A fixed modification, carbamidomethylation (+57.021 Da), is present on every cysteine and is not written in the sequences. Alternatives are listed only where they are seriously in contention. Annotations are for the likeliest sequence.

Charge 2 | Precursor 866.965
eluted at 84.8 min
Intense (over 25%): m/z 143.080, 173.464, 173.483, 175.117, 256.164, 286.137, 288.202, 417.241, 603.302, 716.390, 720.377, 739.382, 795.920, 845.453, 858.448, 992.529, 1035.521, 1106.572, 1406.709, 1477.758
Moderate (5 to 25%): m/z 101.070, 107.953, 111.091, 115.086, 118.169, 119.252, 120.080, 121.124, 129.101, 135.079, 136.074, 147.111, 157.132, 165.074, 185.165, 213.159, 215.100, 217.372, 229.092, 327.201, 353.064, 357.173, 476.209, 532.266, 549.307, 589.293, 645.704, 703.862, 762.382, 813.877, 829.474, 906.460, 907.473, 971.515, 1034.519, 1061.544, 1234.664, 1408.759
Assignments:
y1 +R 175.12
y2 +L 288.20
y3 +E 417.24
y4 +D 532.27
y5 +A 603.30
y6 +L 716.39
y7 +I 829.47
y8 +Y 992.53
y9 +N 1106.57
y10 +K 1234.66
y12 +GD 1406.71
y12^2+ 703.86
y13 +A 1477.76
y13^2+ 739.38
y14^2+ +L 795.92
b1 +(+43.01)-V 143.08
b2 +L 256.16
b3 +A 327.20
a1 115.09
parent-NH3^2+ 858.45
internal LAGD 357.17
immonium Y 136.07
Leading candidate: (+43.01)-VLAGDKNYILADELR
Conf.: high, 90%
Monoisotopic mass: 1731.9155 Da; Matched intensity: 49%; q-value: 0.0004; Neutral mass: 1731.915 Da; Order taken from the database: G4-D5

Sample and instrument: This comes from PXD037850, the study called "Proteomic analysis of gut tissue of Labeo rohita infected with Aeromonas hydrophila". Biological source: Labeo rohita. Experimental condition: material: intestine tissue; treatment: vehicle (PBS injection); time: 48 hours post infection. Enzyme: trypsin. The instrument was Orbitrap Fusion, and the fragmentation method was HCD.